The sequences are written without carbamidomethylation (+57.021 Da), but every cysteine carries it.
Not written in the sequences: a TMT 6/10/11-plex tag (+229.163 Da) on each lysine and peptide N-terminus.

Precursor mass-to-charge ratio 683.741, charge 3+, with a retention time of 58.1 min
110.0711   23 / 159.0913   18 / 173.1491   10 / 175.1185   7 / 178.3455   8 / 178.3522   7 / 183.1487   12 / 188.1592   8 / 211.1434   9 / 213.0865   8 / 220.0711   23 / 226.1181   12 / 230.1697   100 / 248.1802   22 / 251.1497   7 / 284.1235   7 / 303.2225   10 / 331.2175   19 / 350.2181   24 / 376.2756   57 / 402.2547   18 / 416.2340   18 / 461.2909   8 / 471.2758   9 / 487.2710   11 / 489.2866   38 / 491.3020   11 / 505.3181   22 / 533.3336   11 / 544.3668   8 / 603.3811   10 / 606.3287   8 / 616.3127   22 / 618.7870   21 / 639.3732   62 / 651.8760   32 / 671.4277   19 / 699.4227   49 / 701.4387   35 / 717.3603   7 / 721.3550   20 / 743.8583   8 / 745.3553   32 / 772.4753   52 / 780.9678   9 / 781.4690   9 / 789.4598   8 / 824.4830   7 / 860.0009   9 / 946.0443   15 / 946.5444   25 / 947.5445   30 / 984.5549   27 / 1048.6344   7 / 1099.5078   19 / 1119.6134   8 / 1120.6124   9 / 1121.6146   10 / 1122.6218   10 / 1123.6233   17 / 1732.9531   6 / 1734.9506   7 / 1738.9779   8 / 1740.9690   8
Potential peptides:
  TASPLPLRPDAPVEK, 0.99
Modifications: only the fixed ones | Chemical formula: C87[13C]8H159N21[15N]2O26 | Monoisotopic mass: 2048.2036 Da | Bond coverage: 9 of 14 | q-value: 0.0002 | Protein match: Chromodomain-helicase-DNA-binding protein 8 (CHD8, Q9HCK8) | Position in protein: 1993-2007 | Organism: Homo sapiens | Precursor neutral mass: 2048.201 Da
Explained peaks: 230.17 = cleaved tag, 284.12 = internal-PDA, 303.22 = a1, 331.22 = b1, 376.28 = y1, 402.25 = b2, 461.29 = a3, 471.28 = b3-H2O, 489.29 = b3, 505.32 = y2, 533.33 = b8^2, 639.37 = b10^2, 671.43 = a5, 699.42 = b5, 701.44 = y4, 772.48 = y5, 780.97 = y12^2, 781.47 = y12^2 isotope, 824.48 = y13^2, 860.00 = y14^2, 984.55 = y7, 1048.63 = b8-NH3, 1123.62 = y8-NH3

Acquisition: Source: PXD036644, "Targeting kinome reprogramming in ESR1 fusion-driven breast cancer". The study covers Homo sapiens and Mus musculus. Sample details: material: patient-derived xenograft tumor; clinical group: ER-positive breast cancer; fraction: 05. Protease for the digest: trypsin. The fragmentation method was HCD, and the measurements were made on LTQ Orbitrap.